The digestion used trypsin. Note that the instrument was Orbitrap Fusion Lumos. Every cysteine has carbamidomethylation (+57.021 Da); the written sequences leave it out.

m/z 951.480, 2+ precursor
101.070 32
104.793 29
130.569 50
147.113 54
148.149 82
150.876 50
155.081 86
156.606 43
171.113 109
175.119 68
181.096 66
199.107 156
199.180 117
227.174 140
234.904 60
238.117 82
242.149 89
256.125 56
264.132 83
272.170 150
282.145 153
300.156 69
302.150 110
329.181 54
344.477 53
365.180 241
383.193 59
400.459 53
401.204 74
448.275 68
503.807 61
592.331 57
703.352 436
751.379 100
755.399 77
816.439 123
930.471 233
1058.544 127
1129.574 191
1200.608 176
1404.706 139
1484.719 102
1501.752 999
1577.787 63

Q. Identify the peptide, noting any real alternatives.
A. TPTTPGFAAQNLPNGYPR
Posterior probability: 99%

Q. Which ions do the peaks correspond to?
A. 101.070 immonium Q; 155.081 internal PG; 171.113 a2; 175.119 y1; 181.096 b2-H2O; 199.107 b2; 272.170 y2; 282.145 b3-H2O; 300.156 b3; 302.150 internal PGF; 383.193 b4-H2O; 401.204 b4; 703.352 y6; 751.379 y14^2+; 816.439 y7; 930.471 y8; 1058.544 y9; 1129.574 y10; 1200.608 y11; 1404.706 y13; 1484.719 y14-NH3; 1501.752 y14

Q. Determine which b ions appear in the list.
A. b2, b3 and b4.

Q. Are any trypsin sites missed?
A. Count: 0.

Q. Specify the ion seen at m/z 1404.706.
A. m/z 1404.706 is due to y13, that is, the last 13 residues (GFAAQNLPNGYPR), charge 1+.